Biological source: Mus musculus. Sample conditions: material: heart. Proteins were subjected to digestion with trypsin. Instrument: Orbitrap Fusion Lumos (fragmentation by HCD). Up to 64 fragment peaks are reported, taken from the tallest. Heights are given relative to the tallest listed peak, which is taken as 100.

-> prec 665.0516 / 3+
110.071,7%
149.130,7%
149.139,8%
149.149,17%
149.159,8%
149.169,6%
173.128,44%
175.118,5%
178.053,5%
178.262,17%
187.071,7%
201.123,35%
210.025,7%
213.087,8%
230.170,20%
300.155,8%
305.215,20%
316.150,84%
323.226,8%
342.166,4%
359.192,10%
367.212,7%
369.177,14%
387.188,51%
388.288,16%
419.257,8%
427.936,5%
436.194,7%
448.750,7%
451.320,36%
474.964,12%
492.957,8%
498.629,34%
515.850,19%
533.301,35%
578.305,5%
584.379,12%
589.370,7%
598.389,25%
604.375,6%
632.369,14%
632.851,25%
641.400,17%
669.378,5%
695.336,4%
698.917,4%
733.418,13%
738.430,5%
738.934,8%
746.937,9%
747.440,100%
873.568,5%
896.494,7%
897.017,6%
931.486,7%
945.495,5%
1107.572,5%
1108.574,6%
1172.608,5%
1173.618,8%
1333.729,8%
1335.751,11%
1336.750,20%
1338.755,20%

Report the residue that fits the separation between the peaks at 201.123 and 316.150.
With a residue mass of 115.027, aspartate (D) matches the gap of 115.027.

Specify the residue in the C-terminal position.
Lysine [K].

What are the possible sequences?
SLDAIPDNHK[+304.2071]FK[+304.2071]
Estimated confidence: 99%
Not ruled out: none in contention

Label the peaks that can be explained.
* 747.440 = y7^2+
* 316.150 = b3
* 387.188 = b4
* 173.128 = a2
* 451.320 = y1
* 201.123 = b2
* 598.389 = y2
* 305.215 = cleaved tag
* 515.850 = y3^2+
* 641.400 = y5^2+
* 369.177 = b4-18
* 584.379 = y4^2+
* 359.192 = a4
* 738.934 = y7-17^2+
* 300.155 = int. LDA
* 213.087 = int. PD
* 896.494 = int. PDNHK[+304.2071]
* 110.071 = Imm-H
* 187.071 = int. DA
* 897.017 = y10^2+
* 738.430 = y7-18^2+
* 698.917 = y6^2+

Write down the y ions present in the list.
y1, y2, y3, y4, y5, y6, y7 and y10.

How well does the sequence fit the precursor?
Error in ppm: +2.0 (calculated m/z 665.0503).